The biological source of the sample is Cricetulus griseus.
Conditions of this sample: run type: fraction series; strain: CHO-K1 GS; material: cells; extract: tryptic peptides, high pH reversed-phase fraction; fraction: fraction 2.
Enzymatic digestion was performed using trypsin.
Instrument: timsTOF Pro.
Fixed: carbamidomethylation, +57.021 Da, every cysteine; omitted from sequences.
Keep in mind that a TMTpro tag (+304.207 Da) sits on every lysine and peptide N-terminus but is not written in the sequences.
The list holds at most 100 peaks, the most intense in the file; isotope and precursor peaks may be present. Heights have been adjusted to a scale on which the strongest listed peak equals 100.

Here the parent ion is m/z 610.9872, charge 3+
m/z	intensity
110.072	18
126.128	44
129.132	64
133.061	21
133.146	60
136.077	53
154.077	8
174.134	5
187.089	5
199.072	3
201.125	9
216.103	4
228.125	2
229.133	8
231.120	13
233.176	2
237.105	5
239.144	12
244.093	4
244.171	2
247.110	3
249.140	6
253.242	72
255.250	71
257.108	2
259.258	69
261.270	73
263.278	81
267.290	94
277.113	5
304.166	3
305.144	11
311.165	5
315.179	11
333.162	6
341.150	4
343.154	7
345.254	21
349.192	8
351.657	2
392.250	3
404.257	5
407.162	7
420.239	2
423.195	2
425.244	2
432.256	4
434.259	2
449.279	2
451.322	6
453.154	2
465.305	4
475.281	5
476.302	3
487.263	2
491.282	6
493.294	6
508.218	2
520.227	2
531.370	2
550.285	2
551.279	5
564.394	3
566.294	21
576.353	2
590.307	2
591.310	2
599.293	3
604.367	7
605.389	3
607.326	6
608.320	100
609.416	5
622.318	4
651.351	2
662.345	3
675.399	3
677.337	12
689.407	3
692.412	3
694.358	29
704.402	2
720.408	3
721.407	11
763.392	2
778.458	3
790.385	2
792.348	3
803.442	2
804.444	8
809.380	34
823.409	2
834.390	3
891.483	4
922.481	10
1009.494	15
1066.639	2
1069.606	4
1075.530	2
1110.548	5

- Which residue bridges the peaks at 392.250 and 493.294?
  The separation is 101.044, consistent with threonine (T) at residue mass 101.048.

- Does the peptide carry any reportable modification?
  Modifications to report: none.

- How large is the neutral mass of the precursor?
  From (m/z − 1.00728) × 3 we get 1829.940 Da.

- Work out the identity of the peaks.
    304.166 y2 +ER
  566.294 y4 +YV
  694.358 y5 +Q
  809.380 y6 +D
  922.481 y7 +L
  1009.494 y8 +S
  1110.548 y9 +T
  392.250 b1 +S
  493.294 b2 +T
  608.320 b3 +D
  721.407 b4 +I
  677.337 y5-17
  792.348 y6-17
  475.281 b2-18
  590.307 b3-18
  804.444 b5-18
  891.483 b6-18
  465.305 a2
  136.077 imm Y
  126.128 reporter ion
  129.132 reporter ion
  133.146 reporter ion
  591.310 b3-18 13C

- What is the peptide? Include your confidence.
  STDITSLDQYVER 99%

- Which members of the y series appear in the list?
  y2, y4, y5, y6, y7, y8 and y9.

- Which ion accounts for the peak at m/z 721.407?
  You are looking at b4 at m/z 721.407, which corresponds to the first 4 residues (STDI), charge 1+.

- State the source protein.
  Endoplasmin (Hsp90b1, G3HQM6), residues 518 to 530.

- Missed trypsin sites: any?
  It has none.